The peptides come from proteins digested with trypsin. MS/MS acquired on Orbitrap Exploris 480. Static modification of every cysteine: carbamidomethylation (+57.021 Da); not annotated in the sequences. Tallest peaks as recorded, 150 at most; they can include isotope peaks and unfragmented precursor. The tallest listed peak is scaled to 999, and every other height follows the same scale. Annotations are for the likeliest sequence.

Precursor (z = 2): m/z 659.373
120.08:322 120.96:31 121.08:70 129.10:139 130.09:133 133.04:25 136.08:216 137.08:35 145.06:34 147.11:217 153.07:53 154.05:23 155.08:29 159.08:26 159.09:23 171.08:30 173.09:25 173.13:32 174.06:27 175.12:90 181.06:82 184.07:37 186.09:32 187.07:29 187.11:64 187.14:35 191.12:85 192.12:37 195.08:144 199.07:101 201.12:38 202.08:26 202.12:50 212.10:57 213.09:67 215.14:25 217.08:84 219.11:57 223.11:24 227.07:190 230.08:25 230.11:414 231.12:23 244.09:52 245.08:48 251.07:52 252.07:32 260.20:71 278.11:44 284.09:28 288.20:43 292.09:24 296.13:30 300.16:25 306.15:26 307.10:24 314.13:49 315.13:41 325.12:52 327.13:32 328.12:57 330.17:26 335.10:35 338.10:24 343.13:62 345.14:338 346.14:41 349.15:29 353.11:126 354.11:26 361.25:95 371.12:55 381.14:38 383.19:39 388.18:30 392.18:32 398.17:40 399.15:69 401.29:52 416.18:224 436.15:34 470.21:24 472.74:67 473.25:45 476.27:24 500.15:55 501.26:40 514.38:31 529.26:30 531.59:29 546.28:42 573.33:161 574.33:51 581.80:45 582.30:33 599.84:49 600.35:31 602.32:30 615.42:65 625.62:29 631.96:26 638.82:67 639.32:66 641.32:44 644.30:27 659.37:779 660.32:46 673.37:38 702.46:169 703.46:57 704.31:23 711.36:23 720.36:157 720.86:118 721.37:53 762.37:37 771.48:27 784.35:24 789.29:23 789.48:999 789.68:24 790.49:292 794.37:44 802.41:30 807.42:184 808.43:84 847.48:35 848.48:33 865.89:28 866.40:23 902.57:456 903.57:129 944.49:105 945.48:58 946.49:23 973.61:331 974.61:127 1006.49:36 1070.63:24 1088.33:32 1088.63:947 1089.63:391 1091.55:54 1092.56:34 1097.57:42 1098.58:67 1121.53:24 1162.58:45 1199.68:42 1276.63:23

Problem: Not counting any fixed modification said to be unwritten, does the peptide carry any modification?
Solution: Nope.

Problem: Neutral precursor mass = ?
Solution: Computed: 1316.731 Da. Method: (m/z − 1.00728) × 2.

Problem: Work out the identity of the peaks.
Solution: 175.12 y1 +R, 288.20 y2 +L, 401.29 y3 +I, 514.38 y4 +I, 615.42 y5 +T, 702.46 y6 +S, 789.48 y7 +S, 902.57 y8 +I, 973.61 y9 +A, 1088.63 y10 +D, 230.11 b2 +TQ, 345.14 b3 +D, 416.18 b4 +A, 529.26 b5 +I, 1070.63 y10-H2O, 1199.68 y11-NH3, 599.84 y11-H2O 2+, 212.10 b2-H2O, 213.09 b2-NH3, 327.13 b3-H2O, 328.12 b3-NH3, 398.17 b4-H2O, 399.15 b4-NH3, 202.12 a2, 388.18 a4, 501.26 a5, 659.37 precursor 2+, 159.08 internal-DA-CO, 173.13 internal-IS-CO, 187.07 internal-DA, 187.14 internal-TI-CO, 201.12 internal-IS, 215.14 internal-TI, 244.09 internal-QD, 300.16 internal-DAI, 315.13 internal-QDA, 231.12 b2 isotope, 346.14 b3 isotope, 600.35 y11-H2O 2+ isotope, 703.46 y6 isotope, 790.49 y7 isotope, 903.57 y8 isotope, 974.61 y9 isotope, 1089.63 y10 isotope

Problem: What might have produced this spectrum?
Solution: TQDAISSTIILR 0.99